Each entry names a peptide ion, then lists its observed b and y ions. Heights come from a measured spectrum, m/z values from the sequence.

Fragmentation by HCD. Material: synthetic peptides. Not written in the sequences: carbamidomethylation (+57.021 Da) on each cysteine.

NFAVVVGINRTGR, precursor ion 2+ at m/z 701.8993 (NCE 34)
175.119(28.0) y1
232.140(8.0) y2
262.119(88.0) b2
333.156(100.0) b3
387.222(8.0) y7++
432.224(48.0) b4
436.757(8.0) y8++
486.291(12.0) y9++
531.293(12.0) b5
535.825(12.0) y10++
571.344(24.0) y11++
644.878(12.0) y12++
716.416(12.0) y6
773.438(20.0) y7
872.506(20.0) y8
971.574(24.0) y9
1070.643(12.0) y10
1141.680(8.0) y11
1228.680(8.0) b12

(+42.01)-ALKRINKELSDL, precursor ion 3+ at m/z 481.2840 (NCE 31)
132.102(44.0) y1
227.139(3.0) b2
247.129(24.0) y2
256.171(2.0) b4++
334.161(3.0) y3
433.782(9.0) b7++
498.303(19.0) b8++
511.335(4.0) b4
544.309(3.0) y9++
554.846(33.0) b9++
598.362(37.0) b10++
608.356(23.0) y10++
624.419(2.0) b5
655.875(100.0) b11++
664.898(39.0) y11++
738.462(5.0) b6
866.557(4.0) b7
995.600(2.0) b8

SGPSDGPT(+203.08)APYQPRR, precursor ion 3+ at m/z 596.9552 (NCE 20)
145.061(7.4) b2
242.114(7.4) b3
329.146(11.1) b4
444.173(29.6) b5
501.194(3.7) b6
644.836(33.3) y9++
673.347(100.0) y10++
730.860(55.6) y11++
774.376(37.0) y12++
822.902(29.6) y13++

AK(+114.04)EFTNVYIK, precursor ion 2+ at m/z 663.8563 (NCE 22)
147.113(14.0) y1
260.197(10.0) y2
314.182(37.0) b2
423.260(18.0) y3
443.225(23.0) b3
452.730(2.0) b7++
522.329(3.0) y4
534.261(4.0) b8++
590.293(8.0) b4
590.803(3.0) b9++
628.338(22.0) y9++
636.372(7.0) y5
691.341(4.0) b5
737.419(14.0) y6
805.384(2.0) b6
884.488(38.0) y7
904.452(15.0) b7
1013.530(100.0) y8
1067.516(13.0) b8
1180.600(18.0) b9

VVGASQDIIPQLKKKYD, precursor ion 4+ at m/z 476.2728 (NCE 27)
199.144(9.0) b2
256.166(3.0) b3
297.108(2.0) y2
327.203(5.0) b4
340.534(2.0) y8+++
414.235(3.0) b5
461.771(2.0) y7++
510.298(100.0) y8++
525.963(2.0) y13+++
542.293(2.0) b6
553.298(4.0) y4
566.840(46.0) y9++
601.672(2.0) y16+++
623.382(15.0) y10++
657.320(12.0) b7
680.895(38.0) y11++
681.393(12.0) y5
744.925(2.0) y12++
770.404(3.0) b8
788.441(3.0) y13++
794.477(3.0) y6
852.470(2.0) y15++
1019.588(7.0) y8

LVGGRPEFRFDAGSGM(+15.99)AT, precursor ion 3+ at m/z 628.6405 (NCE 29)
120.066(22.0) y1
191.103(14.0) y2
213.160(7.0) b2
483.304(2.0) b5
506.788(2.0) b9++
637.836(15.0) b11++
673.354(2.0) b12++
701.865(6.0) b13++
709.399(5.0) b7
745.381(8.0) b14++
773.892(100.0) b15++
836.381(15.0) y16++
847.409(77.0) b16++
882.928(17.0) b17++
885.915(2.0) y17++

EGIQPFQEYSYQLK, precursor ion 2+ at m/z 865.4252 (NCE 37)
147.113(25.0) y1
187.071(100.0) b2
260.197(44.0) y2
300.155(35.0) b3
388.255(25.0) y3
428.214(6.0) b4
551.319(40.0) y4
603.295(2.0) y9++
638.351(61.0) y5
801.414(49.0) y6
930.457(35.0) y7
1058.515(20.0) y8
1205.584(21.0) y9
1302.636(67.0) y10